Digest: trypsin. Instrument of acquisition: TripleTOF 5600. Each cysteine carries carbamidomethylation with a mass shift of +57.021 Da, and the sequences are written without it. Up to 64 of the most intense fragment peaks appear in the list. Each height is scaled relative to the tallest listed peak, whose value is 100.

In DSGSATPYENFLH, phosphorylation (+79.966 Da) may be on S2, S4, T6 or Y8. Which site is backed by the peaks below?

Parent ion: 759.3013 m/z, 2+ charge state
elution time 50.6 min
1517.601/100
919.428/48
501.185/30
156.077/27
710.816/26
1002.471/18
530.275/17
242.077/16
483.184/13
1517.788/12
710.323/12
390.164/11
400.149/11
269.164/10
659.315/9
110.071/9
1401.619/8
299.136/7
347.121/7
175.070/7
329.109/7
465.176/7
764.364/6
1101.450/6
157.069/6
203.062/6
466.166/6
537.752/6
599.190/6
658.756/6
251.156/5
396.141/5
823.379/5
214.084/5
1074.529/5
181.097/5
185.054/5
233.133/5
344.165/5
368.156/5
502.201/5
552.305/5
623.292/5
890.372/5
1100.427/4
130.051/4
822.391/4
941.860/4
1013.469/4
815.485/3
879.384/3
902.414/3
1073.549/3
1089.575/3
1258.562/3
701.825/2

The ion evidence from b4 at 347.121 and y8 at 1100.427 matches a modified T6 and not a modification on S4. The evidence from y6 at 822.391 and y7 at 919.428 fits T6 and not Y8. Compatible with b2 at 203.062, b4 at 347.121 and y8 at 1100.427: T6. Not compatible: S2. The peptide is DSGSAT[+79.9663]PYENFLH; the site is T6.

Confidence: confident, 98%
Ions assigned: 156.077 y1; 269.164 y2; 530.275 y4; 659.315 y5; 822.391 y6; 919.428 y7; 1100.427 y8; 203.062 b2; 347.121 b4; 902.414 y7-NH3; 1002.471 y8-H3PO4; 185.054 b2-H2O; 242.077 b3-H2O; 329.109 b4-H2O; 400.149 b5-H2O; 501.185 b6-H3PO4; 175.070 a2; 710.323 p-H3PO4 2+; 1517.601 p; 390.164 int(PYE); 764.364 int(PYENFL); 110.071 immonium H